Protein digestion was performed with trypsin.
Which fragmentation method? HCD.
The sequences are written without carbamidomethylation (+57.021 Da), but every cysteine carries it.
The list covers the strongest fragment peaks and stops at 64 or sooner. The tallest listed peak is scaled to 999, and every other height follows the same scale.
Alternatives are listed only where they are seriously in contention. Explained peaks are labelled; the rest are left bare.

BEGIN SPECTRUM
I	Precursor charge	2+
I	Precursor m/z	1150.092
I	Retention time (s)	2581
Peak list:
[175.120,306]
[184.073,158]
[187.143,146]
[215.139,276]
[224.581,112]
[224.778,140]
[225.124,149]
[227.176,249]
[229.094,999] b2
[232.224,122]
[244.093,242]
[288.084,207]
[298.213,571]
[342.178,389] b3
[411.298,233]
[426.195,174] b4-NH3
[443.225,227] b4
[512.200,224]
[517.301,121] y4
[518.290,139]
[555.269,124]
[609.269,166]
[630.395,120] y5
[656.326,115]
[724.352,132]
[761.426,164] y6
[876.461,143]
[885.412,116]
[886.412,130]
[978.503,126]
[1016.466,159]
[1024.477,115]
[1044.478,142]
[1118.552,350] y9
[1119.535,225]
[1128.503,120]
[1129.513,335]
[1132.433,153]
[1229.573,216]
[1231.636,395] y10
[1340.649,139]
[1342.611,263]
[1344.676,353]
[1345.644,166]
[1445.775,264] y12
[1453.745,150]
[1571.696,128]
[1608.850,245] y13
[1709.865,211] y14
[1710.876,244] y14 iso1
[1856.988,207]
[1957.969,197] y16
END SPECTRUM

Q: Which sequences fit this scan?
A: NNITFTYTLLNENMLQEIK
Probability: 0.99
Alternatives: none found

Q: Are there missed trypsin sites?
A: No missed cleavages.